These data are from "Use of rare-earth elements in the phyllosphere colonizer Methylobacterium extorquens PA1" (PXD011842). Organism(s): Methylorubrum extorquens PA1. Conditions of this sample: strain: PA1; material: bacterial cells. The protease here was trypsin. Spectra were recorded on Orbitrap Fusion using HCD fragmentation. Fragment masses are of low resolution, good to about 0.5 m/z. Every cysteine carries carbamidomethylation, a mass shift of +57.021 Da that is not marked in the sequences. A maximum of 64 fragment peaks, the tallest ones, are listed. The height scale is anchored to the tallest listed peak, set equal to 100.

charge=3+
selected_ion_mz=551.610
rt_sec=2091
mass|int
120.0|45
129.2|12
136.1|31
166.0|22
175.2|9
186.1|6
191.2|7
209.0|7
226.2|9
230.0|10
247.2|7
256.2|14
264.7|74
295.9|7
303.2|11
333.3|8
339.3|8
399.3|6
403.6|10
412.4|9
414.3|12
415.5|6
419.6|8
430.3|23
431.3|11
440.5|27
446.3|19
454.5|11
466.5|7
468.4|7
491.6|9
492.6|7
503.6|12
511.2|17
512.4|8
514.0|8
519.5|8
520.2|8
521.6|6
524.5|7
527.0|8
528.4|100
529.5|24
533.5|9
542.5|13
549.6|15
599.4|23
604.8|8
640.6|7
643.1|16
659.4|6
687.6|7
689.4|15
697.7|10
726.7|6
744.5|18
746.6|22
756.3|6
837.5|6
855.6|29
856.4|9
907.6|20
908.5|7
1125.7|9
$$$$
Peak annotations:
immonium F	120.0
immonium Y	136.1
y1+	175.2
y5++	264.7
y3+	303.2
y4-NH3+	414.3
b9++	454.5
y5+	528.4
y5+ iso1	529.5
y6+	599.4
y13++	726.7
b8+	744.5
y7+	746.6
b9+	907.6
b9+ iso1	908.5
b11+	1125.7
First choice: GGSRVTEGYFAPQAGR (confidence 0.99)
Modifications: none | Elemental formula: C71H109N23O23 | Calculated monoisotopic mass: 1651.8067 Da | Backbone bonds with an ion: 7 of 15 | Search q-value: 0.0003 | Measured neutral mass: 1651.808 Da | Residues the ladder does not order: G1-S3, R4-G8, P12-Q13, A14-G15